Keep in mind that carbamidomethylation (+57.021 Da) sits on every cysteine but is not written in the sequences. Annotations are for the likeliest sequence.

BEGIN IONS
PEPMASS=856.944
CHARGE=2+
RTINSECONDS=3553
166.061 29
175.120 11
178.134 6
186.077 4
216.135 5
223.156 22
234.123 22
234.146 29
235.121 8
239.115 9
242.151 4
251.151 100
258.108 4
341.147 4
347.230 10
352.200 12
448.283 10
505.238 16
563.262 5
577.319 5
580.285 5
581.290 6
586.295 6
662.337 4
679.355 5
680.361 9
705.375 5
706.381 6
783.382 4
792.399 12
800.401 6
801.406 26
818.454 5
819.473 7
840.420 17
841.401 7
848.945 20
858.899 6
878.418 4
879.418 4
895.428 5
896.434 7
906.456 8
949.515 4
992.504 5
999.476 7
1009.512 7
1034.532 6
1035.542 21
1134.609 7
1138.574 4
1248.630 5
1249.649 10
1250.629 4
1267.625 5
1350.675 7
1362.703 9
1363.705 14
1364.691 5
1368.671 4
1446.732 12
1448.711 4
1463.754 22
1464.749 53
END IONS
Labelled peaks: 234.15 [y(2)]; 347.23 [y(3)]; 448.28 [y(4)]; 577.32 [y(5)]; 705.38 [y(6)]; 818.45 [y(7)]; 1034.53 [y(9)]; 800.40 [y(14) 2+]; 251.15 [b(2)]; 352.20 [b(3)]; 580.29 [b(5)]; 679.36 [b(6)]; 895.43 [b(8)]; 216.14 [y(2)-H2O]; 563.26 [b(5)-NH3]; 662.34 [b(6)-NH3]; 223.16 [a(2)]
Candidates: {"LHTNNVSELQETISK": "high"}
Intensity explained: 33%
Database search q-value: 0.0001
Neutral mass: 1711.873 Da
Residues whose order the peaks leave open: S7-E8, S14-K15

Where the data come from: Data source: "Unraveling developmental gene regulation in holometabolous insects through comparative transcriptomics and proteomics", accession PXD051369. Sample organism: Bombyx mori. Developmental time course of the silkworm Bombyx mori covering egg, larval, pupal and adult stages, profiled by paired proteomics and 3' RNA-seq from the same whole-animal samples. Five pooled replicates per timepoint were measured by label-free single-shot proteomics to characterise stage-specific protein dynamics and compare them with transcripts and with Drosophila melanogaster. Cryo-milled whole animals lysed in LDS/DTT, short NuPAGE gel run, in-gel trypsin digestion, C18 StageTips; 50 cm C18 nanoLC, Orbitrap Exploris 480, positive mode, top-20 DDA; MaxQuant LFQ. Recorded for this sample: material: whole animal; time: egg, freshly laid (white); stage: egg. The peptides come from proteins digested with trypsin. MS instrument: Orbitrap Exploris 480 | fragmentation: HCD.